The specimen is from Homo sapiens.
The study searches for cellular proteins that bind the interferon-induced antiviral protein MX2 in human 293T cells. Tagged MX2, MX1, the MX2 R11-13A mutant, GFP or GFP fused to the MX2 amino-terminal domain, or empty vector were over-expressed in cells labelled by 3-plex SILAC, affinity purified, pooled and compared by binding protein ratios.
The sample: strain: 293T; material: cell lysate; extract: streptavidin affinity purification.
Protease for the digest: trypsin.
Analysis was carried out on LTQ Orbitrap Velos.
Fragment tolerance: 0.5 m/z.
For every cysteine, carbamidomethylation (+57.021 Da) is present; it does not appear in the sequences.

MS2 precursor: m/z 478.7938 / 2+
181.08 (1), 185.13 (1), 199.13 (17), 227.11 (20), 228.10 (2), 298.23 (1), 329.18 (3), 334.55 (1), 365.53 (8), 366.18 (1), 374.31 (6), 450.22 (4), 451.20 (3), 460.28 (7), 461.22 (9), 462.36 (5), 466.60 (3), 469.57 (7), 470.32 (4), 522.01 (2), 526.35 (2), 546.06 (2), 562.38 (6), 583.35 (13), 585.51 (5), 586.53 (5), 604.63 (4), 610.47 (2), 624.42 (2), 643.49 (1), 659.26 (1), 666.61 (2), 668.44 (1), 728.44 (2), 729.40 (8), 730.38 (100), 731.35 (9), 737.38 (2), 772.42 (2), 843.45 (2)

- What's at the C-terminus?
  Arginine (R).

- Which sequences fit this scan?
  LLFGDLLR(+10) [99%]

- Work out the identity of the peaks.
  y1 185.13
a2 199.13
b2 227.11
y2 298.23
y6^2+ 365.53
b3 374.31
y4 526.35
y5 583.35
y6 730.38
y6 M+1 731.35
b7 772.42
y7 843.45

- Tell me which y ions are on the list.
  y1, y2, y4, y5, y6 and y7.

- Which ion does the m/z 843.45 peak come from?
  The peak at m/z 843.45 comes from y7, that is, the last 7 residues (LFGDLLR), charge 1+.

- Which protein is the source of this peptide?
  Cytoplasmic dynein 2 heavy chain 1 (DYNC2H1, Q8NCM8), residues 1228 to 1235.

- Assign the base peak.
  m/z 730.38, ion y6, the last 6 residues (FGDLLR), charge 1+.